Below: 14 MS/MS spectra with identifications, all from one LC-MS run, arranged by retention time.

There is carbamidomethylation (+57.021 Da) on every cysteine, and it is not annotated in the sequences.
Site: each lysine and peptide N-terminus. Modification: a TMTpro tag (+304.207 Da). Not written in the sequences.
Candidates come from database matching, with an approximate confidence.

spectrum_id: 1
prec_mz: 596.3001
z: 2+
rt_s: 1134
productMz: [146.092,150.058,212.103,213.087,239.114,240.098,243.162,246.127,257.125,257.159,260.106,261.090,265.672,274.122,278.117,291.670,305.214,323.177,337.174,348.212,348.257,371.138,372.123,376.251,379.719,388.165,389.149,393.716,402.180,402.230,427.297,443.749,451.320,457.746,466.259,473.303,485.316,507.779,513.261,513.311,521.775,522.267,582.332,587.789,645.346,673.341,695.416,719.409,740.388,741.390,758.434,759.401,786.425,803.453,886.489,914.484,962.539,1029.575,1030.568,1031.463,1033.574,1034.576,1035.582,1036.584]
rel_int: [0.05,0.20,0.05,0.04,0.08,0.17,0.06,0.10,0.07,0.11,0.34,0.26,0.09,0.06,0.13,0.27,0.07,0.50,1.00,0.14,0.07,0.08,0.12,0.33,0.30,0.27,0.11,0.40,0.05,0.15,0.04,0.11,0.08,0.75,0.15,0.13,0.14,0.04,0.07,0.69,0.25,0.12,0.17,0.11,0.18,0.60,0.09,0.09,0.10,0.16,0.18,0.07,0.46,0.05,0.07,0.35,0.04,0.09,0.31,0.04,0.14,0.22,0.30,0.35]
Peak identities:
y(1): 150.06
CI-CO internal: 246.13
QQ internal: 257.13
y(2)-H2O: 260.11
y(2)-NH3: 261.09
CI internal: 274.12
y(2): 278.12
intact tag: 305.21
a(1): 348.26
b(1): 376.25
y(3)-H2O: 388.17
y(3)-NH3: 389.15
b(4)^2: 393.72
CIQ internal: 402.18
b(5)^2: 457.75
a(2): 485.32
b(6)-NH3^2: 513.26
b(2): 513.31
b(6)^2: 521.78
precursor-NH3^2: 587.79
a(3): 645.35
b(3): 673.34
a(4): 758.43
b(4): 786.43
a(5): 886.49
b(5): 914.48
Candidate peptides:
1. AHCIQQM 99%

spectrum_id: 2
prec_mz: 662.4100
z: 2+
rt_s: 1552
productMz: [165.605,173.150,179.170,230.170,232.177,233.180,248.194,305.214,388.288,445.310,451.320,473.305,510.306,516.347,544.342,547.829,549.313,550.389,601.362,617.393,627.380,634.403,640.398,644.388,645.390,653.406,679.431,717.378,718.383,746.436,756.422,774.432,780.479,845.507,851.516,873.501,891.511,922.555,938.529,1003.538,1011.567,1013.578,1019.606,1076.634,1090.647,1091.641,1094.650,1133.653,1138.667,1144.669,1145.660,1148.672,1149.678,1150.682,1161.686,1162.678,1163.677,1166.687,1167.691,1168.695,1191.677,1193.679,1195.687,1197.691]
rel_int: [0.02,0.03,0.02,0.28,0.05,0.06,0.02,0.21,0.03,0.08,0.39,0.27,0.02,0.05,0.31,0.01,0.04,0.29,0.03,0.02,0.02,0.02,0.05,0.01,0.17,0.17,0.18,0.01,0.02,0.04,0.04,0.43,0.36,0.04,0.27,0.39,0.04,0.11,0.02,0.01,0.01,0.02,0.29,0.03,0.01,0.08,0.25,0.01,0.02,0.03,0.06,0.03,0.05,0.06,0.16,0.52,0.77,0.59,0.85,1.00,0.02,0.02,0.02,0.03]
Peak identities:
intact tag: 305.21
a(2): 445.31
y(1): 451.32
b(2): 473.31
a(3): 516.35
b(3): 544.34
y(2): 550.39
a(4): 617.39
b(4)-H2O: 627.38
b(4): 645.39
precursor-H2O^2: 653.41
y(3): 679.43
a(5): 746.44
b(5)-H2O: 756.42
b(5): 774.43
y(4): 780.48
a(6): 845.51
y(5): 851.52
b(6): 873.50
y(6): 922.56
Candidate peptides:
1. PAATEVK 99%

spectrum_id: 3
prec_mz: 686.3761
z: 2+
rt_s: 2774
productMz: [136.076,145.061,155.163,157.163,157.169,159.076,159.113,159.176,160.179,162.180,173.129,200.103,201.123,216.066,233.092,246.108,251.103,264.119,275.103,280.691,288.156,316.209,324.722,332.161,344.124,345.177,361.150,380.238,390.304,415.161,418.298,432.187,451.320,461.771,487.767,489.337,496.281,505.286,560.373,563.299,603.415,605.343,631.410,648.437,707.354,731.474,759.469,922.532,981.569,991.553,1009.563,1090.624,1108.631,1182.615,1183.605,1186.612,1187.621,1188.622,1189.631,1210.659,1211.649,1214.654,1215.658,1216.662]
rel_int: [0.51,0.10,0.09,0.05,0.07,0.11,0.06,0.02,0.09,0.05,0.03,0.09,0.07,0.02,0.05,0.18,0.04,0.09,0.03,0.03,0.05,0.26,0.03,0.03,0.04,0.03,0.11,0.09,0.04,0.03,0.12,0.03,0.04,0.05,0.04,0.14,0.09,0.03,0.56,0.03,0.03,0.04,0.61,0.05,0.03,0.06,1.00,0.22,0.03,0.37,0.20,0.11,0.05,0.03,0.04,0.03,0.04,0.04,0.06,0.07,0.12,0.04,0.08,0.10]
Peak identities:
imm. Y: 136.08
y(2)-H2O: 145.06
TG internal: 159.08
VT-CO internal: 173.13
AQ internal: 200.10
VT internal: 201.12
YS-H2O internal: 233.09
y(3)-H2O: 246.11
YS internal: 251.10
y(3): 264.12
SVT internal: 288.16
y(4)-H2O: 345.18
a(1): 390.30
b(1): 418.30
b(2): 489.34
b(3): 560.37
a(4): 603.42
b(4): 631.41
a(5): 731.47
b(5): 759.47
b(6): 922.53
a(7): 981.57
b(7)-H2O: 991.55
b(7): 1009.56
b(8)-H2O: 1090.62
b(8): 1108.63
Candidate peptides:
1. IAAAQYSVTGS 99%

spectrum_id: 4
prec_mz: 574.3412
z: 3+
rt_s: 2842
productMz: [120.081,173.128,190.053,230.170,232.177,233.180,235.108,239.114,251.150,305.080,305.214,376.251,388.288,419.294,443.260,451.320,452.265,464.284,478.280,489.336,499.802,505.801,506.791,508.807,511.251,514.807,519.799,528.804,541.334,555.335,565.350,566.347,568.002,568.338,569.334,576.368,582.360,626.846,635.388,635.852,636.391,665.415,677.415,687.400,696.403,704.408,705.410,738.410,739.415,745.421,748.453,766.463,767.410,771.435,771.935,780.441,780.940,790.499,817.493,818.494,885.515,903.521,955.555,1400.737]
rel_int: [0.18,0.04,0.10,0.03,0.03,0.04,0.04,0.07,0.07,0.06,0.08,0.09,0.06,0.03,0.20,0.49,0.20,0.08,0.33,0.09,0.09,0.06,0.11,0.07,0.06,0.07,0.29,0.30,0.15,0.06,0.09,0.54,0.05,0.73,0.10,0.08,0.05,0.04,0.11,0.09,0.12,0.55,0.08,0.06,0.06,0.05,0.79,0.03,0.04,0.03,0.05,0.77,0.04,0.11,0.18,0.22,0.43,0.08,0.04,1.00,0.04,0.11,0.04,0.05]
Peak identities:
HT internal: 239.11
LH internal: 251.15
intact tag: 305.21
b(1): 376.25
y(5)-H2O^2: 443.26
y(1): 451.32
y(5)^2: 452.27
b(6)^2: 478.28
b(2): 489.34
y(6)-H2O^2: 499.80
y(6)^2: 508.81
b(7)-H2O^2: 519.80
b(7)^2: 528.80
y(2): 566.35
precursor-H2O^3: 568.34
b(8)-H2O^2: 569.33
b(3): 576.37
b(9)-H2O^2: 626.85
b(9)^2: 635.85
y(3): 665.42
a(4): 677.42
b(4)-H2O: 687.40
b(4): 705.41
y(4)-H2O: 748.45
y(4): 766.46
a(5): 790.50
b(5): 818.49
y(5)-H2O: 885.52
y(5): 903.52
b(6): 955.56
Candidate peptides:
1. ALSELHTVDK 99%

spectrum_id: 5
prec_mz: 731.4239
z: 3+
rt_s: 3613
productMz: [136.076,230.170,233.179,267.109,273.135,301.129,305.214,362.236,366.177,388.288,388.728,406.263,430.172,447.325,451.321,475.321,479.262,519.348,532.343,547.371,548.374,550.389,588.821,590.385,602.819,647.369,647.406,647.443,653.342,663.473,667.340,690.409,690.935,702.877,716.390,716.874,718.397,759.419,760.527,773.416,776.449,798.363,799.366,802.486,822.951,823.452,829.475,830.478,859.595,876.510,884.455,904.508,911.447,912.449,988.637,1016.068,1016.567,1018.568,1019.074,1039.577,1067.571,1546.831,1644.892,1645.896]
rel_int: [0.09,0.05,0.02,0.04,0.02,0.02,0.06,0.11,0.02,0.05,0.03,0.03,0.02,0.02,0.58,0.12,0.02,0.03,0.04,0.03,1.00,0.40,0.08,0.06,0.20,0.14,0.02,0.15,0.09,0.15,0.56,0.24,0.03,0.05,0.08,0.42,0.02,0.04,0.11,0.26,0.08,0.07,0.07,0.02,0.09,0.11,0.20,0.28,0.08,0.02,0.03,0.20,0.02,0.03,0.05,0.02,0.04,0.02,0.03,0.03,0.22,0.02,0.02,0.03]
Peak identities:
imm. Y: 136.08
HE internal: 267.11
YH-CO internal: 273.14
YH internal: 301.13
intact tag: 305.21
HEV internal: 366.18
b(1): 406.26
YHE internal: 430.17
y(1): 451.32
HEVL internal: 479.26
b(2): 519.35
y(2): 548.37
b(3): 590.39
b(8)^2: 602.82
b(4): 647.41
y(3): 647.44
b(9)^2: 667.34
b(10)^2: 716.87
y(4): 760.53
b(11)^2: 773.42
b(5): 776.45
b(12)^2: 822.95
b(12)^2 iso1: 823.45
y(5): 859.60
a(6): 876.51
b(6): 904.51
y(6): 988.64
a(7): 1039.58
b(7): 1067.57
b(12): 1644.89
b(12) iso1: 1645.90
Candidate peptides:
1. TLAGEQYHEVLVPK 99%

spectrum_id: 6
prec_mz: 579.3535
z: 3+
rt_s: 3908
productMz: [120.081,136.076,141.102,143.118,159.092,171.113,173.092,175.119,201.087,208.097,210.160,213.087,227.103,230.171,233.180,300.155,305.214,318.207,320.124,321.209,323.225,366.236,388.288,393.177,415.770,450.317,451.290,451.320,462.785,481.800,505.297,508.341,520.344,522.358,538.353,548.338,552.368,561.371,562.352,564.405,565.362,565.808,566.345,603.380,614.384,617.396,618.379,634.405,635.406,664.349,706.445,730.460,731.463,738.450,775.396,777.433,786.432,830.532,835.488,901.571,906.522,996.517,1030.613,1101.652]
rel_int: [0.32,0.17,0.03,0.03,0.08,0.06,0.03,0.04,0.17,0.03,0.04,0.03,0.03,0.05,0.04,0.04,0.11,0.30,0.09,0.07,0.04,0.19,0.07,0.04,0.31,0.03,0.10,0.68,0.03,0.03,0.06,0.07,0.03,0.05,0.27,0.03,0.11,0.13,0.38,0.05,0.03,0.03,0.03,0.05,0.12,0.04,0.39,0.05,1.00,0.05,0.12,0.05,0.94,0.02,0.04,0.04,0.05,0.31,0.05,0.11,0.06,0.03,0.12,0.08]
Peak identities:
VA-CO internal: 143.12
VA internal: 171.11
AE-CO internal: 173.09
AE internal: 201.09
VAE internal: 300.16
intact tag: 305.21
y(3)^2: 318.21
y(1): 451.32
b(2): 505.30
y(2)-H2O: 520.34
y(2): 538.35
y(3)-H2O: 617.40
b(3): 618.38
y(3): 635.41
y(4): 706.45
b(4): 731.46
b(5): 830.53
y(5): 835.49
b(6): 901.57
y(6): 906.52
b(7): 1030.61
b(8): 1101.65
Candidate peptides:
1. AELLVAEAPSK 99%

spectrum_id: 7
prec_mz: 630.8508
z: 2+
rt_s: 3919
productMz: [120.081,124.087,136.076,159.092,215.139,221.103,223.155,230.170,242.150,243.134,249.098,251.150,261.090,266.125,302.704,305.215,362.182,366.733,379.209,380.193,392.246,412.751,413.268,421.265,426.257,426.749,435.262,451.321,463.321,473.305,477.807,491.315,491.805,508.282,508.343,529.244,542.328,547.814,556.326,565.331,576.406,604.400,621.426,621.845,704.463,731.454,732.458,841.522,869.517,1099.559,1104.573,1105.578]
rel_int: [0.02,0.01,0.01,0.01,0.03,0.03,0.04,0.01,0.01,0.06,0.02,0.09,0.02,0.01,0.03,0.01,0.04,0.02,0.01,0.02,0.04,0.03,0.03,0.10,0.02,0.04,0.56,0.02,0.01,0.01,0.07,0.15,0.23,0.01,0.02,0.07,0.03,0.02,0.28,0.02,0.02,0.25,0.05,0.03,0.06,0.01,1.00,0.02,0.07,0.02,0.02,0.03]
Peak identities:
LE-CO internal: 215.14
HL-CO internal: 223.16
LQ internal: 242.15
LE internal: 243.13
HL internal: 251.15
y(2)-H2O: 261.09
QH internal: 266.13
intact tag: 305.22
HLE-H2O internal: 362.18
LQH internal: 379.21
HLE internal: 380.19
b(1): 392.25
b(5)-H2O^2: 426.26
b(5)-NH3^2: 426.75
b(5)^2: 435.26
a(2): 463.32
b(2)-H2O: 473.31
b(2): 491.32
b(6)^2: 491.81
y(4): 529.24
b(7)-NH3^2: 547.81
b(7)^2: 556.33
a(3): 576.41
b(3): 604.40
precursor-H2O^2: 621.85
a(4): 704.46
b(4): 732.46
a(5): 841.52
b(5): 869.52
Candidate peptides:
1. SVLQHLEM 99%

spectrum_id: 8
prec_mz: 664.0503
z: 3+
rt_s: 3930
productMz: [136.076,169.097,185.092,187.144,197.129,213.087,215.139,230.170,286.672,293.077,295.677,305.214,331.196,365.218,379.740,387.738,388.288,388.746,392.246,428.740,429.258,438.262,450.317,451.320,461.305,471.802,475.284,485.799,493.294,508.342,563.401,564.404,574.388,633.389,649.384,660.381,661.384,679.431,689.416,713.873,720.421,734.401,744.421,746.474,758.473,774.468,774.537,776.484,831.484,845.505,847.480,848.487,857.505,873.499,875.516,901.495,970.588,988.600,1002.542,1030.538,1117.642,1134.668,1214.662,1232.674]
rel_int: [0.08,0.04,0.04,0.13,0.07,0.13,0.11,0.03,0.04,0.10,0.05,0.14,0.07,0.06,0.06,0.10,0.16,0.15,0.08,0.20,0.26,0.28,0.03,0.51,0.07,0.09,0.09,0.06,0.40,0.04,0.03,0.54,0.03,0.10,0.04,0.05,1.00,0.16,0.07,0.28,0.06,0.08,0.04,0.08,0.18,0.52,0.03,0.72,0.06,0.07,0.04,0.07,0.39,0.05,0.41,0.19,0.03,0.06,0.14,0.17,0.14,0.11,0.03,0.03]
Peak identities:
PA internal: 169.10
PD-CO internal: 185.09
IT-CO internal: 187.14
IT-H2O internal: 197.13
PD internal: 213.09
IT internal: 215.14
intact tag: 305.21
y(4)-H2O^2: 379.74
y(4)^2: 388.75
b(1): 392.25
y(5)-NH3^2: 428.74
y(1): 451.32
b(2)-H2O: 475.28
b(2): 493.29
y(2): 564.40
a(4): 633.39
b(4): 661.38
y(3): 679.43
a(5): 746.47
y(4)-H2O: 758.47
b(5): 774.47
y(4): 776.48
b(6)-H2O: 857.51
y(5): 873.50
b(6): 875.52
b(7)-H2O: 970.59
b(7): 988.60
y(6): 1002.54
b(8): 1117.64
b(9): 1214.66
Candidate peptides:
1. STPAITLEN[Ammonia-loss]PDIK 90%

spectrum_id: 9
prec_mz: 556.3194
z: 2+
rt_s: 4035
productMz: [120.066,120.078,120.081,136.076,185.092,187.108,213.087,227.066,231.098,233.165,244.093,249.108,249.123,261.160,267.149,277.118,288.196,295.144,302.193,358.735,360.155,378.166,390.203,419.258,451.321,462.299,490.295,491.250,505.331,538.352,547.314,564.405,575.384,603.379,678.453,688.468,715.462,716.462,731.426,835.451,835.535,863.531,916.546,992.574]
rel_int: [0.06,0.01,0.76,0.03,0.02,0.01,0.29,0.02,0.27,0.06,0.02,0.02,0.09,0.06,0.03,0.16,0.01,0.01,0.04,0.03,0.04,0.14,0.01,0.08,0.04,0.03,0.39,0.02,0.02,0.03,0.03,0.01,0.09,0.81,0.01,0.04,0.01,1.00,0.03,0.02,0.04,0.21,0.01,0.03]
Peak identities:
y(1): 120.07
imm. F: 120.08
y(2)-H2O: 231.10
LF-CO internal: 233.17
y(2): 249.11
FE-CO internal: 249.12
LF internal: 261.16
FE internal: 277.12
y(3)-H2O: 378.17
LFE internal: 390.20
b(1): 419.26
a(2): 462.30
b(2): 490.30
y(4)-H2O: 491.25
precursor-H2O^2: 547.31
a(3): 575.38
b(3): 603.38
a(4): 688.47
b(4): 716.46
a(5): 835.54
b(5): 863.53
b(6): 992.57
Candidate peptides:
1. NAILFET 99%

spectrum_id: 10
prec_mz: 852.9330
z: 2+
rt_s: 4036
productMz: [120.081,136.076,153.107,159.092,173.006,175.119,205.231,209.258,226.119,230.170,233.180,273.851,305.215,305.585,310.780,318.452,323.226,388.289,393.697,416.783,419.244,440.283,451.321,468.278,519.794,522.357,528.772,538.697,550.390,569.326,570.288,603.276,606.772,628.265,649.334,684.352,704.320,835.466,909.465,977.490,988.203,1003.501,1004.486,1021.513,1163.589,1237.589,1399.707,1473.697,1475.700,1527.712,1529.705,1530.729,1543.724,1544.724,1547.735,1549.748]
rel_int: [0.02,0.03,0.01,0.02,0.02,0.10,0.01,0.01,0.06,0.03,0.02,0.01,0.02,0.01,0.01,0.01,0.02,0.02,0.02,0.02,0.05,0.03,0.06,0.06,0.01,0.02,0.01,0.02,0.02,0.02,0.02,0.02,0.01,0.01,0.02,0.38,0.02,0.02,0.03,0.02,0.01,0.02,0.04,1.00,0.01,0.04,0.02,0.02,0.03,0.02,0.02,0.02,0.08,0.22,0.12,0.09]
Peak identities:
imm. F: 120.08
imm. Y: 136.08
y(1): 175.12
PQ internal: 226.12
intact tag: 305.22
y(3): 419.24
a(1): 440.28
b(1): 468.28
b(2): 569.33
PQFTE internal: 603.28
y(5): 649.33
b(3): 684.35
b(5): 909.47
y(8)-H2O: 1003.50
y(8)-NH3: 1004.49
y(8): 1021.51
y(10): 1237.59
b(9): 1399.71
Candidate peptides:
1. YTDPQFTELMR 99%

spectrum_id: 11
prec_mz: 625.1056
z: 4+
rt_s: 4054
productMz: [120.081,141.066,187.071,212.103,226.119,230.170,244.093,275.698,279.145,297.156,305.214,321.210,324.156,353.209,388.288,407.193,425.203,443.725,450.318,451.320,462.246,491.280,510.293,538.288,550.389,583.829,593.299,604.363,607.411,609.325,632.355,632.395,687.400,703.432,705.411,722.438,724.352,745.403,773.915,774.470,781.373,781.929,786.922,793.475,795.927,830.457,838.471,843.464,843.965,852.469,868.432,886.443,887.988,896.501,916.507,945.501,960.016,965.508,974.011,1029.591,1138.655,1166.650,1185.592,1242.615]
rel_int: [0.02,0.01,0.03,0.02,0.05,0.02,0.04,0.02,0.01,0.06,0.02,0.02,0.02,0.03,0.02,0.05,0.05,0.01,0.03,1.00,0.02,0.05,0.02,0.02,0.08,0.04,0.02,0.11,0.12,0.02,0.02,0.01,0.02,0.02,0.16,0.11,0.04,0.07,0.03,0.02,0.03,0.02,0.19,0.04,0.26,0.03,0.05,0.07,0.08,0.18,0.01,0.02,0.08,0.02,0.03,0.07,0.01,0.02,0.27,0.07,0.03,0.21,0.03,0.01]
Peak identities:
AD internal: 187.07
PN internal: 212.10
ADG internal: 244.09
y(2)^2: 275.70
intact tag: 305.21
PPE internal: 324.16
y(4)-NH3^2: 353.21
PPET internal: 425.20
y(1): 451.32
PNLH internal: 462.25
b(2): 491.28
PPETI internal: 538.29
y(2): 550.39
b(8)^2: 583.83
b(3): 604.36
y(3): 607.41
PPETIA internal: 609.33
b(9)^2: 632.36
b(4)-H2O: 687.40
b(4): 705.41
y(4): 722.44
b(11)^2: 745.40
b(12)-H2O^2: 786.92
y(5): 793.48
b(12)^2: 795.93
b(13)-H2O^2: 843.46
b(13)-H2O^2 iso1: 843.97
b(13)^2: 852.47
b(14)^2: 887.99
y(14)^2: 896.50
b(6): 916.51
b(15)^2: 945.50
b(16)-NH3^2: 965.51
b(16)^2: 974.01
b(7): 1029.59
a(8): 1138.66
b(8): 1166.65
Candidate peptides:
1. GELTPNLHPPETIADGVK picked at isotope +1 99%

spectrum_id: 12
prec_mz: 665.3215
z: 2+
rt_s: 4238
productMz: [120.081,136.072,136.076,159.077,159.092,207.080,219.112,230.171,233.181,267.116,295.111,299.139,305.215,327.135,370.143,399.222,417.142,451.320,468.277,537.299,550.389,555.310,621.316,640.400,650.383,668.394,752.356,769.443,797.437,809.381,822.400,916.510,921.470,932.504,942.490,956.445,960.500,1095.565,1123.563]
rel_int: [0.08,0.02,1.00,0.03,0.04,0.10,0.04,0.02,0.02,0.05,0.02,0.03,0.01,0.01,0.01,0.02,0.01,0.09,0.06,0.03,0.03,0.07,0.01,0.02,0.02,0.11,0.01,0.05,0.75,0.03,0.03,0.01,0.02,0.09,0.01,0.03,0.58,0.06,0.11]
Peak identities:
imm. Y: 136.08
y(2): 207.08
YM-CO internal: 267.12
YM internal: 295.11
YY-CO internal: 299.14
intact tag: 305.22
YY internal: 327.14
y(3): 370.14
b(1): 468.28
b(2)-H2O: 537.30
b(2): 555.31
a(3): 640.40
b(3)-H2O: 650.38
b(3): 668.39
a(4): 769.44
b(4): 797.44
a(5): 932.50
b(5)-H2O: 942.49
b(5): 960.50
a(6): 1095.57
b(6): 1123.56
Candidate peptides:
1. YSLEYYMG 99%

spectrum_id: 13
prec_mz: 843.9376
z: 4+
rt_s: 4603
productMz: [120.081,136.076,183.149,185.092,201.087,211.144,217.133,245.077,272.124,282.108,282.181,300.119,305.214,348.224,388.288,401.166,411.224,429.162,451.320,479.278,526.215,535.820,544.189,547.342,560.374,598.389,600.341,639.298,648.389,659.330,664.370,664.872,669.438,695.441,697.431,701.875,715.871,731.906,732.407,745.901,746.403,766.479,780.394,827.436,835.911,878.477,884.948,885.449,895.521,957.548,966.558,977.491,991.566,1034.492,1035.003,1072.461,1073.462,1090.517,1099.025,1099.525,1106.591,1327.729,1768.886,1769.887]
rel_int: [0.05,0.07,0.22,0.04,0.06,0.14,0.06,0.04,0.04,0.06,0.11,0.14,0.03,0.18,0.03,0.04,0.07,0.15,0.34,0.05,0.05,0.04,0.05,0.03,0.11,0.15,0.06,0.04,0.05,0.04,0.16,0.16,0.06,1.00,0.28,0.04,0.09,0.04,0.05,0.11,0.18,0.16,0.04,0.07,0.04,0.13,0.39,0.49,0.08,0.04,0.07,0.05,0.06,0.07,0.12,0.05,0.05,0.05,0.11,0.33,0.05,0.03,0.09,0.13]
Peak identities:
imm. F: 120.08
imm. Y: 136.08
PI-CO internal: 183.15
PS internal: 185.09
AE internal: 201.09
PI internal: 211.14
DE internal: 245.08
AEA internal: 272.12
DPS-H2O internal: 282.11
PIA internal: 282.18
DPS internal: 300.12
intact tag: 305.21
y(3)^2: 348.22
EPIA internal: 411.22
PSDE internal: 429.16
y(1): 451.32
b(6)^2: 479.28
PSDEP internal: 526.22
b(7)^2: 535.82
b(3): 560.37
y(2): 598.39
b(8)^2: 600.34
PSDEPI internal: 639.30
b(9)^2: 664.37
b(9)^2 iso1: 664.87
a(4): 669.44
y(3): 695.44
b(4): 697.43
y(10)-H2O^2: 701.88
b(10)^2: 745.90
b(10)^2 iso1: 746.40
y(4): 766.48
b(11)^2: 827.44
b(12)^2: 884.95
b(12)^2 iso1: 885.45
y(5): 895.52
b(6): 957.55
y(6): 966.56
b(16)-NH3^2: 1090.52
b(16)^2: 1099.03
b(9): 1327.73
b(12): 1768.89
b(12) iso1: 1769.89
Candidate peptides:
1. ALAHPYLEQYYDPSDEPIAEAPFK 99%

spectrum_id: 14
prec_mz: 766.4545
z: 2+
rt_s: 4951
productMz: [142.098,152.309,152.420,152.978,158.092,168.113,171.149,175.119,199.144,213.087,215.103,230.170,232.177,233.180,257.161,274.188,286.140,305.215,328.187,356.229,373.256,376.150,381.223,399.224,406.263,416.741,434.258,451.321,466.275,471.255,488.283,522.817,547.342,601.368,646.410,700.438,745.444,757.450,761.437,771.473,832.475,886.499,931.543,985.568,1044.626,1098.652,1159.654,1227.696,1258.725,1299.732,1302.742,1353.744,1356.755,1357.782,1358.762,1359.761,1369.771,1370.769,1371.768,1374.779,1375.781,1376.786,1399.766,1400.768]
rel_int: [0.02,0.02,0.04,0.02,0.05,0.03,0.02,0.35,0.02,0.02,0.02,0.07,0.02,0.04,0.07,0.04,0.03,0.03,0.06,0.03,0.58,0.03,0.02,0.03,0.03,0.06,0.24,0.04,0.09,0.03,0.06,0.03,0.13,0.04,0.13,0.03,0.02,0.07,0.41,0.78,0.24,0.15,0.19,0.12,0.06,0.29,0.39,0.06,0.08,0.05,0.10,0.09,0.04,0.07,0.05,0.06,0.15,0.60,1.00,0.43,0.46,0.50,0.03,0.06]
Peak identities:
y(1)-NH3: 158.09
VV-CO internal: 171.15
y(1): 175.12
VV internal: 199.14
VD internal: 215.10
y(2)-NH3: 257.16
y(2): 274.19
VDA internal: 286.14
intact tag: 305.22
LVD internal: 328.19
y(3)-NH3: 356.23
y(3): 373.26
LVDA internal: 399.22
a(1): 406.26
b(1): 434.26
y(4)-NH3: 471.26
y(4): 488.28
b(2): 547.34
y(5): 601.37
b(3): 646.41
y(6): 700.44
precursor-H2O^2: 757.45
b(4): 761.44
y(7): 771.47
b(5): 832.48
y(8): 886.50
b(6): 931.54
y(9): 985.57
b(7): 1044.63
y(10): 1098.65
b(8): 1159.65
b(9): 1258.73
b(10): 1357.78
Candidate peptides:
1. ELVDAVLDVVR 99%

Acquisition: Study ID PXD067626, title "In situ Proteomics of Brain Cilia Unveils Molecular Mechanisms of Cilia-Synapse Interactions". Species: Mus musculus. Proximity biotinylation with an Arl13b-TurboID knock-in mouse was used to map the proteome of primary cilia in brain and compare it with kidney cilia. Streptavidin-enriched biotinylated proteins from TurboID and control tissues were quantified by multiplexed TMTpro proteomics after high-pH fractionation. Experimental condition: extract: streptavidin-enriched biotinylated proteins; fraction: fraction 5. Proteolysis was carried out with trypsin. Note that fragmentation was by HCD.